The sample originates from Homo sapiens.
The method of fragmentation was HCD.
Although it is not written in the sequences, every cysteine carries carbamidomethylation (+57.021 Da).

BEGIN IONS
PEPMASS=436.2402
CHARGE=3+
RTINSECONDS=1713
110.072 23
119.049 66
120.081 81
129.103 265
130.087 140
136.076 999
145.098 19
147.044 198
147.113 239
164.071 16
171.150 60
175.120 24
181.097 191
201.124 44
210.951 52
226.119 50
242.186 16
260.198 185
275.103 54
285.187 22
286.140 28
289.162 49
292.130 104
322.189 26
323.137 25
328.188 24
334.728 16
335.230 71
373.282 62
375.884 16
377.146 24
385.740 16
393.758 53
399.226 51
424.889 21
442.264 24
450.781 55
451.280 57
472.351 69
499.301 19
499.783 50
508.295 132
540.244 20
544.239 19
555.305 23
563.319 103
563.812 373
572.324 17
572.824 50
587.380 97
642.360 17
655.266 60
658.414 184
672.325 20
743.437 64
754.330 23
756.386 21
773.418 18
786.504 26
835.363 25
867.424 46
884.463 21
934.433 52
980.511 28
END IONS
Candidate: YQDNKADVILK
Certainty: 0.99
Monoisotopic mass: 1305.6929 Da
Intensity explained: 70%
Neutral mass: 1305.699 Da
Interpreted peaks: y(1) = 147.113, y(2) = 260.198, y(3) = 373.282, y(4) = 472.351, y(5) = 587.380, y(6) = 658.414, y(7) = 786.504, y(7)(2+) = 393.758, y(8)(2+) = 450.781, y(9)(2+) = 508.295, y(10)(2+) = 572.324, b(2) = 292.130, b(7) = 835.363, b(8) = 934.433, y(1)-H2O = 129.103, y(1)-NH3 = 130.087, y(2)-H2O = 242.186, y(5)-H2O(2+) = 285.187, y(8)-NH3(2+) = 442.264, y(9)-NH3(2+) = 499.783, y(10)-H2O(2+) = 563.319, y(10)-NH3(2+) = 563.812, b(2)-NH3 = 275.103, int ADV = 286.140, int DVI = 328.188, int ADVI = 399.226, imm. Y = 136.076, y(8)(2+) M+1 = 451.280